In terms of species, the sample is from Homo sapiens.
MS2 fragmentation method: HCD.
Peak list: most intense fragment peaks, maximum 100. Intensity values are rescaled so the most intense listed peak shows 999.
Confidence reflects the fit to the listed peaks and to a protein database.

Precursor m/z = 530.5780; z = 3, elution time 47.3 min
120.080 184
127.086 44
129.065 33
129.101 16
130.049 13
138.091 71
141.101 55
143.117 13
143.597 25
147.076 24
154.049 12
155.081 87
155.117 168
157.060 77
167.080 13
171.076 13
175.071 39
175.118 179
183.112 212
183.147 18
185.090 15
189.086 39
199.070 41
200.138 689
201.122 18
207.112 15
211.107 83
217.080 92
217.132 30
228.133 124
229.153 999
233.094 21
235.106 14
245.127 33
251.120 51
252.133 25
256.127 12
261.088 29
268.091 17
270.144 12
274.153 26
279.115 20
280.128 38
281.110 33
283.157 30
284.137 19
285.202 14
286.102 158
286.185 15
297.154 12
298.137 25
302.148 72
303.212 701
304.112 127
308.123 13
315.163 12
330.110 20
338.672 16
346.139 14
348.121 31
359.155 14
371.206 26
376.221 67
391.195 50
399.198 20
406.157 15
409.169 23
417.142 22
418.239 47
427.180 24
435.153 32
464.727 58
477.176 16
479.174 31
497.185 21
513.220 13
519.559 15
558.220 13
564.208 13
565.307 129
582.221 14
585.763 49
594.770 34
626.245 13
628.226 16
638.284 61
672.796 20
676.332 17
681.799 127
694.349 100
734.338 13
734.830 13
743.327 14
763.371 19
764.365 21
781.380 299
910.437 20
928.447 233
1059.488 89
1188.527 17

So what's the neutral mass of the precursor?
1588.712 Da = 3 × (m/z − 1.00728).

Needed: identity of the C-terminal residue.
R (arginine).

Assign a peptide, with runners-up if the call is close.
{"NLSSEMFSEFDKR": "99%"}

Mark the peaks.
303.212	y2
200.138	a2
781.380	y6
928.447	y7
183.112	int LS-H2O
120.080	imm F
175.118	y1
286.102	int SSE-H2O
565.307	y4
304.112	int SSE
681.799	y11++
228.133	b2
694.349	y5
217.080	int SE
1059.488	y8
211.107	b2-NH3
157.060	int SS-H2O
638.284	y10++
464.727	y7++
251.120	int MF-CO
391.195	y6++
585.763	y9-H2O++
418.239	y3
199.070	int SE-H2O
175.071	int SS
189.086	int SE-CO
594.770	y9++
435.153	int SSEM
348.121	int SEM
479.174	int SEFD
283.157	y4++
261.088	int EM
274.153	y4-H2O++
298.137	b3-NH3
143.597	y2-NH3++
147.076	int SS-CO
233.094	int EM-CO
279.115	int MF
672.796	y11-H2O++
330.110	int SEM-H2O
910.437	y7-H2O
763.371	y6-H2O
201.122	int LS
1188.527	y9
676.332	y5-H2O
338.672	y5-H2O++
207.112	int FS-CO
286.185	y2-NH3
285.202	y2-H2O
235.106	int FS
297.154	b3-H2O
315.163	b3